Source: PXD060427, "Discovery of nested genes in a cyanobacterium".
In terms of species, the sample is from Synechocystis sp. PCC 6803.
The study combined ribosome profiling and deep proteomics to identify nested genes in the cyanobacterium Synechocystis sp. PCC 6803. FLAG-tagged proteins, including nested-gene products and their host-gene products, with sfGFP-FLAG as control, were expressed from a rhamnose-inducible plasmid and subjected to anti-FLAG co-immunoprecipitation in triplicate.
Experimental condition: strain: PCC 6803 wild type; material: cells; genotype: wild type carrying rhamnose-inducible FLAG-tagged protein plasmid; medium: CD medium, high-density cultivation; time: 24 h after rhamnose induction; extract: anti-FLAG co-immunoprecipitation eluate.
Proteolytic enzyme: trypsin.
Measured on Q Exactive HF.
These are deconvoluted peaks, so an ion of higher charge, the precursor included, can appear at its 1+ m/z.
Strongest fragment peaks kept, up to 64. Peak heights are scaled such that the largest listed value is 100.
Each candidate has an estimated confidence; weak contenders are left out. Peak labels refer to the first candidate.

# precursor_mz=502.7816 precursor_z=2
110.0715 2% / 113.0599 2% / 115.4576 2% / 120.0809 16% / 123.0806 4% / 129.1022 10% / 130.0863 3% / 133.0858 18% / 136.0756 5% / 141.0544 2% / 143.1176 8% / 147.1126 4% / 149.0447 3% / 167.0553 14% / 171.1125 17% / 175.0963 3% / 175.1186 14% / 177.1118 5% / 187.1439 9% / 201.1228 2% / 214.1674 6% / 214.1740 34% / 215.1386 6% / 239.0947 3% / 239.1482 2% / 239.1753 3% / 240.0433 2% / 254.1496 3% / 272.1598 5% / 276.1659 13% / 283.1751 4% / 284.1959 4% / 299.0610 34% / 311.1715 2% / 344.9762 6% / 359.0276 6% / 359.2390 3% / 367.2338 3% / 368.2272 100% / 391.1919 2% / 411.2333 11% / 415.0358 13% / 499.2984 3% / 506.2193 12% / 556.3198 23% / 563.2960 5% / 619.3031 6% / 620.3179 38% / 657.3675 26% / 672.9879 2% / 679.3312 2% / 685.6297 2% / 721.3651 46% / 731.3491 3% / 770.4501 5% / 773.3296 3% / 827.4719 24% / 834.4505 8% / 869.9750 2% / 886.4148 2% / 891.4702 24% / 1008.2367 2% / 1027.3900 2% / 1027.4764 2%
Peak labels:
y1: 175.1186
y3: 359.2390
y5: 563.2960
y6: 620.3179
y7: 721.3651
y8: 834.4505
y9: 891.4702
b2: 171.1125
b3: 284.1959
y5-CH4SO: 499.2984
y6-CH4SO: 556.3198
y7-CH4SO: 657.3675
y8-CH4SO: 770.4501
y9-CH4SO: 827.4719
b4-H2O: 367.2338
a2: 143.1176
int. GLT-H2O: 254.1496
int. GLT: 272.1598
Best candidate: IGLTGGM(ox)AIR 99%
Formula: C42H77N13O13S | Calculated mass: 1003.5485 Da | Precursor error: +0.2 ppm | Intensity explained: 40% | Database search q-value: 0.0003 | Protein match: Slr1512 protein (slr1512, P73953) | Residues: 54-63 | Protein's organism: Synechocystis sp. | Precursor neutral mass: 1003.549 Da | Residues the ladder does not order: G6-M7, A8-I9